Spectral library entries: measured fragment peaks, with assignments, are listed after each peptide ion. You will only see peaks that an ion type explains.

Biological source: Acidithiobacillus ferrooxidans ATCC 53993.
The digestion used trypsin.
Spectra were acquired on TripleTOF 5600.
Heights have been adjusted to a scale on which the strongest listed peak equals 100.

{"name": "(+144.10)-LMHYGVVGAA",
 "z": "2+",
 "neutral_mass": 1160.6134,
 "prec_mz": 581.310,
 "peak_list": [[110.074,32,"imm. H"],[136.079,21,"imm. Y"],[258.194,15,"b1"],[389.239,14,"b2"],[498.300,45,"a3"],[501.263,20,"b8^2"],[526.288,60,"b3"],[689.346,23,"b4"],[746.370,100,"b5"],[817.437,17,"a6"],[845.459,53,"b6"]]}
Conf.: 99%